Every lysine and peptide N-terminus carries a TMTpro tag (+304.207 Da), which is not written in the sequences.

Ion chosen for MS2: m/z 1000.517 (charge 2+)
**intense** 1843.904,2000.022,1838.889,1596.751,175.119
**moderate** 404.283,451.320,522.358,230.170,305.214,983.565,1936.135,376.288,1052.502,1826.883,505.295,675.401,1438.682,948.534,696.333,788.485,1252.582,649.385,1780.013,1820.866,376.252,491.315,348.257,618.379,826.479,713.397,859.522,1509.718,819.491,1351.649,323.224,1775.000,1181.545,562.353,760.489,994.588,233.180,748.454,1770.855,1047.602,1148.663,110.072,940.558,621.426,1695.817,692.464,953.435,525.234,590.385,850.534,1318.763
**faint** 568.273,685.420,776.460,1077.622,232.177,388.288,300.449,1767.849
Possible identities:
- VSASVAEVQEQYTER - 0.99
Mods: only the fixed ones; Chemical formula: C79[13C]7H139N21[15N]2O31; Matched intensity: 40%; Bonds covered: 11 of 14; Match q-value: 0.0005; Protein match: Inverted formin-2 (INF2, Q27J81); Protein positions: 854-868; Protein's organism: Homo sapiens; Measured neutral mass: 1999.019 Da; Residues whose order the peaks leave open: Q9-E10, Y12-E14
Explained peaks:
175.12: y1
305.21: cleaved tag
376.29: a1
404.28: b1
491.32: b2
562.35: b3
568.27: y4
649.39: b4
696.33: y5
748.45: b5
819.49: b6
948.53: b7
953.44: y7
1047.60: b8
1052.50: y8
1181.55: y9
1252.58: y10
1351.65: y11
1438.68: y12
1509.72: y13
1596.75: y14
2000.02: parent

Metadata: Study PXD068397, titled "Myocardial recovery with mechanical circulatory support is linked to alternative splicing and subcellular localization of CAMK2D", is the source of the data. The sample material stems from Homo sapiens. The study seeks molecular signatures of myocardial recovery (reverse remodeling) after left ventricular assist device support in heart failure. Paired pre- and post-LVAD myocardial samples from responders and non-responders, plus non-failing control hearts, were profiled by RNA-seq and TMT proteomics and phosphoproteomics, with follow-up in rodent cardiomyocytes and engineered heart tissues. The protein sample was treated with trypsin for digestion. The instrument was Q Exactive HF-X. These are deconvoluted peaks, so an ion of higher charge, the precursor included, can appear at its 1+ m/z.